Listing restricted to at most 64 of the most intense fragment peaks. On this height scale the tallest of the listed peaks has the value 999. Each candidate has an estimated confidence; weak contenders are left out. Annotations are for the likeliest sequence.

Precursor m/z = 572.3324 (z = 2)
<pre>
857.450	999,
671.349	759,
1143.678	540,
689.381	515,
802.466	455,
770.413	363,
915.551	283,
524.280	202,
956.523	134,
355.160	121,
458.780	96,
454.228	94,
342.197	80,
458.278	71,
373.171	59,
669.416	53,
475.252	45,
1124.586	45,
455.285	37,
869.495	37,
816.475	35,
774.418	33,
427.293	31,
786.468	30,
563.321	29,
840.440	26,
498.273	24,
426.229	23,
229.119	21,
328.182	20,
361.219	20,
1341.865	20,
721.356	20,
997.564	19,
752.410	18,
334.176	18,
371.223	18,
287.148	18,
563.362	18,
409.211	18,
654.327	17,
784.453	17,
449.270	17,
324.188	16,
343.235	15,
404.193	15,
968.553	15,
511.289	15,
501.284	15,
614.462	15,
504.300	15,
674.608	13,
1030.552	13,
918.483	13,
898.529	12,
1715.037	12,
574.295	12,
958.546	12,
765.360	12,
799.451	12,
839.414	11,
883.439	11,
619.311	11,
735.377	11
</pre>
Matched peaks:
475.252	y4
689.381	y5 +K(hib)
802.466	y6 +L
915.551	y7 +L
458.278	y7^2
229.119	b2 +DL
455.285	b4 +LL
669.416	b5 +K(hib)
869.495	b7 +EA
997.564	b8 +Q
784.453	y6-H2O
898.529	y7-NH3
449.270	y7-H2O^2
324.188	b3-H2O
427.293	a4
Matches: {"DLLLK(hib)EAQK": "90%"}
Theoretical neutral mass: 1142.6547 Da | Bond coverage: 6 of 8 | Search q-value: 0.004 | Protein's organism: Mus musculus | Observed mass: 1142.650 Da | Specificity: one end was not made by the enzyme | Order not shown by the fragments: D1-L2, E6-A7

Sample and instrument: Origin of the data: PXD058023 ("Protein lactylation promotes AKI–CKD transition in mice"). Sample species: Mus musculus. The sample: material: kidney. enzyme=trypsin. Instrument used: timsTOF Pro. Where isotope peaks gave a fragment's charge, it was converted to its singly charged m/z.